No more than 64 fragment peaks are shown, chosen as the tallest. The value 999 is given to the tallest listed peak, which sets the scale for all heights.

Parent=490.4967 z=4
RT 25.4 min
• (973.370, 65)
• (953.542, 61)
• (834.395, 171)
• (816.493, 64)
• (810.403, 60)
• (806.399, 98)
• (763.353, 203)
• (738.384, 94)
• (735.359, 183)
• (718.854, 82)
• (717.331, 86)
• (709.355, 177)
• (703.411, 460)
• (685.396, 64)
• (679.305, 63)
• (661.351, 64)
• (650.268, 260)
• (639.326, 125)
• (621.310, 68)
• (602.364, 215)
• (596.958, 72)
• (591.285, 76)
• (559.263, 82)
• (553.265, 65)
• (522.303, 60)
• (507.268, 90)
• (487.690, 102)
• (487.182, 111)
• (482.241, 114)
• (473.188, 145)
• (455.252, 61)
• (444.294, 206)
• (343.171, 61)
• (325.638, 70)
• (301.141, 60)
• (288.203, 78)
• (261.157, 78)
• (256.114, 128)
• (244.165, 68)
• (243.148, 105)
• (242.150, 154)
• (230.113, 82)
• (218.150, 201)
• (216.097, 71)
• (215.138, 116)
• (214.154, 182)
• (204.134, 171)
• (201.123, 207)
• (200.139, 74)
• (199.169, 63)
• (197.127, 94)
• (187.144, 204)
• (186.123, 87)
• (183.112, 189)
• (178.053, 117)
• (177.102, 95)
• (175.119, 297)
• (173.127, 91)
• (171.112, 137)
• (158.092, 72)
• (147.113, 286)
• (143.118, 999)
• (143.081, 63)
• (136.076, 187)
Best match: AVNTHC[Carbamidomethyl]HADHITGTGVLR
Reliability: confident
PTMs: carbamidomethylation on C6; Backbone bonds with an ion: 9 of 17; Specificity: one end was not made by the enzyme; Order not fixed by the main ion series: A1-V2, N3-H5, C6-D9, G13-T14, G15-V16
Peaks accounted for: a2 (143.118) | y7 (703.411) | y1 (175.119) | y6 (602.364) | y4 (444.294) | b2 (171.112) | y13²⁺ (718.854) | y2 (288.203) | y16³⁺ (596.958) | y1-NH3 (158.092) | int(GTG) (216.097) | y7-H2O (685.396) | y8 (816.493) | b12²⁺ (679.305) | y9 (953.542)

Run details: Sample conditions: material: liver. Enzyme: trypsin. Fragment ions were generated by HCD.